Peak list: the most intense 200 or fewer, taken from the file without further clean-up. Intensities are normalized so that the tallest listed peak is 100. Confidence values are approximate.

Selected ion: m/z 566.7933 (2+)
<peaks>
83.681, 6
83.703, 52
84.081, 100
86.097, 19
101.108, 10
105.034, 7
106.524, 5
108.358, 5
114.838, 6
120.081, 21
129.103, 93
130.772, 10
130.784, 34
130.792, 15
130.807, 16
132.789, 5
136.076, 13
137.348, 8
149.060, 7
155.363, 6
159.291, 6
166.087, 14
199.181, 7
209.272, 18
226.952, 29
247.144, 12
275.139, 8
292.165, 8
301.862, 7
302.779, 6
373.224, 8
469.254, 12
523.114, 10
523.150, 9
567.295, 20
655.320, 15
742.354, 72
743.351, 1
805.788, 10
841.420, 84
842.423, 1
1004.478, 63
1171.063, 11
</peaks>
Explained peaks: 84.081 Imm-K-NH3 | 101.108 a1 | 120.081 Imm-F | 136.076 Imm-Y | 166.087 y1 | 275.139 b2-NH3 | 292.165 b2 | 373.224 b3-H2O | 469.254 y3 | 655.320 y5 | 742.354 y6 | 743.351 y6 13C | 841.420 y7 | 842.423 y7 13C | 1004.478 y8
Peptide matches:
1) KYVSGEFRF [0.99]
PTMs: none | Calculated monoisotopic mass: 1131.5713 Da | Share of listed intensity explained: 49% | Bonds covered: 6 of 8 | Species: Homo sapiens | Residues the ladder does not order: G5-E6, F7-R8

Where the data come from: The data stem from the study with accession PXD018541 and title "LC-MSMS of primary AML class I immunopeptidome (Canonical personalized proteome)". The sample was taken from Homo sapiens. Which protease was used? None; the peptides were measured undigested. Instrument of acquisition: Q Exactive HF.